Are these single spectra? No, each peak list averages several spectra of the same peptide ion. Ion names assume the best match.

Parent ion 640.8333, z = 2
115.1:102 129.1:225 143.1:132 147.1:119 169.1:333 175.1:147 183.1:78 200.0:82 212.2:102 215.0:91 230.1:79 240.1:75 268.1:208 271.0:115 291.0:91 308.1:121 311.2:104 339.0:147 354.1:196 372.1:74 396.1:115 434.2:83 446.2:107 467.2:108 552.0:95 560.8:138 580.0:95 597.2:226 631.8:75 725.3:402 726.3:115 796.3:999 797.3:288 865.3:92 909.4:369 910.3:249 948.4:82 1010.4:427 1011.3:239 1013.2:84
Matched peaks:
| m/z | ion |
|---|---|
| 175.1 | y1 |
| 434.2 | y4 |
| 597.2 | y5 |
| 725.3 | y6 |
| 796.3 | y7 |
| 909.4 | y8 |
| 1010.4 | y9 |
| 143.1 | b2 |
| 271.0 | b3 |
| 372.1 | b4 |
| 446.2 | y8-H2O++ |
| 354.1 | b4-H2O |
| 467.2 | b5-H2O |
| 115.1 | a2 |
| 631.8 | p-H2O++ |
| 726.3 | y6 M+1 |
| 797.3 | y7 M+1 |
| 910.3 | y8 M+1 |
| 1011.3 | y9 M+1 |
Proposed peptide: AAQTLAQYGTTR (99%)
Modifications: none
Formula: C54H89N17O19
Monoisotopic mass: 1279.6521 Da
Intensity explained: 64%

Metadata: The sample was taken from Zea mays. Fragmentation by HCD. Expect fragment mass errors of up to 0.5 m/z.